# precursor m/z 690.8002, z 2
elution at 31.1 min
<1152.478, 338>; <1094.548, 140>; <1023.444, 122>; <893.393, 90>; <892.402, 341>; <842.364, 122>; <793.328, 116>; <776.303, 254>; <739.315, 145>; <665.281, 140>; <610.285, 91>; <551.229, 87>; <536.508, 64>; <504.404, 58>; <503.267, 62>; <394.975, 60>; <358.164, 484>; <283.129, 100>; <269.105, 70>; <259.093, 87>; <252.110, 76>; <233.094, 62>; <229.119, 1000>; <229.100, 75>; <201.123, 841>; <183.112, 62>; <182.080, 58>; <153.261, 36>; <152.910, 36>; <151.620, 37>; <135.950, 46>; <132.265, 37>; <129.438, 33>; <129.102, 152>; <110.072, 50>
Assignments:
182.080  y(1)
283.129  y(2)
551.229  y(4)
665.281  y(5)
793.328  y(6)
892.402  y(7)
1023.444  y(8)
1152.478  y(9)
229.119  b(2)
358.164  b(3)
776.303  y(6)-NH3
201.123  a(2)
233.094  int(MT)
252.110  int(NH)
259.093  int(EE)
269.105  int(HM)
110.072  immonium H
Candidate: VEEMVQNHMTY (99%)
Modified residues: none; Calculated monoisotopic mass: 1379.5850 Da; Precursor mass error: +0.6 ppm; Protein match: Ceramide transfer protein (CERT1, Q9Y5P4); Stretches of unproven order: V1-E2, H8-M9

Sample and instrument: Species: Homo sapiens. Frag. method: HCD.